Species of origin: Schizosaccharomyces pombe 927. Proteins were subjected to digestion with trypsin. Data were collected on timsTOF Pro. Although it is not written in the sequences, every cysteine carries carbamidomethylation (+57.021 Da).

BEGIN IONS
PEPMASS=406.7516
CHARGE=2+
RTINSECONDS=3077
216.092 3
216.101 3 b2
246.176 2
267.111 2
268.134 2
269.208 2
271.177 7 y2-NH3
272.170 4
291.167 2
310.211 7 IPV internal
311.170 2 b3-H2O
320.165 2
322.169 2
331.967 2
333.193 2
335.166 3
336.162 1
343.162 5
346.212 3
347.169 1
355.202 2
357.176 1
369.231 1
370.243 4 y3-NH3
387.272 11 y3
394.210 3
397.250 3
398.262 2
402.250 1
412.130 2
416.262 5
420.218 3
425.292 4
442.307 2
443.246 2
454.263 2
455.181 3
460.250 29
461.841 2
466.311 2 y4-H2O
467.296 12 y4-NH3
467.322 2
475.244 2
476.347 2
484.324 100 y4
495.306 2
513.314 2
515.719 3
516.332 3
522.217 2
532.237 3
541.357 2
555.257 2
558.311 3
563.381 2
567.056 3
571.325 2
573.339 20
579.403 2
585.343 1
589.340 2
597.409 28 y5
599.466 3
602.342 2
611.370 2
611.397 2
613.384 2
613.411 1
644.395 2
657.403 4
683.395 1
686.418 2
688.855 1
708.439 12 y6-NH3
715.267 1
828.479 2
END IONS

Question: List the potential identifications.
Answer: SQIPVLR (prob. 85%); else none of these (prob. 15%)